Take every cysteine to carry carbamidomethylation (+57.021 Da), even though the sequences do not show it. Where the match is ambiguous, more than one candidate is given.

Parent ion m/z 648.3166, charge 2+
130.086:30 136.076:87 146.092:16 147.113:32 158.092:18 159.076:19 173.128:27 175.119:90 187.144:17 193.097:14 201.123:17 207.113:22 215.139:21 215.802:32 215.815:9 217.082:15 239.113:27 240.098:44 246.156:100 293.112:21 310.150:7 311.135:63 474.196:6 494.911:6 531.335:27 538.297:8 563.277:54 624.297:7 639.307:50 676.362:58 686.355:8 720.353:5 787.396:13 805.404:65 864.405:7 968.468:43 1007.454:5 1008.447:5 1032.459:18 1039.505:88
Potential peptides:
- QQAYEITTDAR (near certain, 99%)
Molecular formula: C54H86N16O21
Precursor mass error: +2.5 ppm
Explained intensity: 75%
Bond coverage: 7 of 10
Measured neutral mass: 1294.619 Da
Stretches of unproven order: T7-D9
Fragment annotation:
130.086 30 ?
136.076 87 imm Y
146.092 16 ?
147.113 32 ?
158.092 18 y1-NH3
159.076 19 ?
173.128 27 ?
175.119 90 y1
187.144 17 internal-IT-CO
193.097 14 ?
201.123 17 ?
207.113 22 ?
215.139 21 internal-IT
215.802 32 ?
215.815 9 ?
217.082 15 internal-TD
239.113 27 b2-H2O
240.098 44 b2-NH3
246.156 100 y2
293.112 21 internal-YE
310.150 7 b3-H2O
311.135 63 b3-NH3
474.196 6 b4-NH3
494.911 6 ?
531.335 27 ?
538.297 8 ?
563.277 54 y5
624.297 7 ?
639.307 50 precursor-H2O^2+
676.362 58 y6
686.355 8 ?
720.353 5 ?
787.396 13 y7-H2O
805.404 65 y7
864.405 7 ?
968.468 43 y8
1007.454 5 ?
1008.447 5 ?
1032.459 18 b9-H2O
1039.505 88 y9

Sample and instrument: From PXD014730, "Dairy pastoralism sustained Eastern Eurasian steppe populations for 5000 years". The sample: organism: Homo sapiens (ancient); material: dental calculus; extract: demineralized, SP3 protein extraction. Digestion enzyme: trypsin. Mass spectrometer used: Q Exactive.